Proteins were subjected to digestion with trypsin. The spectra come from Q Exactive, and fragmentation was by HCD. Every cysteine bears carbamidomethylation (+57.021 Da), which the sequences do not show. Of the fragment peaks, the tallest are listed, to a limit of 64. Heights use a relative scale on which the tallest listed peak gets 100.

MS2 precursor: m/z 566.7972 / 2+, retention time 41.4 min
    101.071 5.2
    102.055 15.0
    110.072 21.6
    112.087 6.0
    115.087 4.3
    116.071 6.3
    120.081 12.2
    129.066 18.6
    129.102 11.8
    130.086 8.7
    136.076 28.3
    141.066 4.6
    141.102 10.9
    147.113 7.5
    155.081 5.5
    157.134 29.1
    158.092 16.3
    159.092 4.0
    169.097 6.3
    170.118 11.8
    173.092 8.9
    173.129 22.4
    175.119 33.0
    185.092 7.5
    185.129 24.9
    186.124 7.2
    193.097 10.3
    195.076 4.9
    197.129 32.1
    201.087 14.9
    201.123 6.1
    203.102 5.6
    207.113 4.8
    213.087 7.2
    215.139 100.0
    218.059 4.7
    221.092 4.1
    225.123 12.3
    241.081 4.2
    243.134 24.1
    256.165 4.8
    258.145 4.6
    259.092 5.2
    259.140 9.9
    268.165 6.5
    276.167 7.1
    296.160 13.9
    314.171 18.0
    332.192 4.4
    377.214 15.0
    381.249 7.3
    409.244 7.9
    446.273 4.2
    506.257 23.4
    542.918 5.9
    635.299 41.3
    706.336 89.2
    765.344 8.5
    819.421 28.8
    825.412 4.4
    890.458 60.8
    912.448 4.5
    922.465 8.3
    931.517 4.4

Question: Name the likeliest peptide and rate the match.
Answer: EIALAEETTR [near certain]

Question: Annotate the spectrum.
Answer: 102.055 = a1+ | 112.087 = R-NH3 immonium | 157.134 = int(IA-CO) | 158.092 = y1-NH3+ | 173.092 = int(AE-CO) | 175.119 = y1+ | 185.092 = int(TT-H2O) | 185.129 = int(IA) | 201.087 = int(AE) | 203.102 = int(TT) | 215.139 = a2+ | 225.123 = b2-H2O+ | 241.081 = int(EE-H2O) | 243.134 = b2+ | 256.165 = int(ALA) | 259.092 = int(EE) | 259.140 = y2-NH3+ | 276.167 = y2+ | 296.160 = b3-H2O+ | 314.171 = b3+ | 377.214 = y3+ | 409.244 = b4-H2O+ | 506.257 = y4+ | 635.299 = y5+ | 706.336 = y6+ | 819.421 = y7+ | 890.458 = y8+

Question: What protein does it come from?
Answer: BMA-LAM-2, isoform d (bma-lam-2, A0A0J9XNX7), residues 1429 to 1438.

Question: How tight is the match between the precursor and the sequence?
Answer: Theory gives m/z 566.7959; the error is then +2.4 ppm.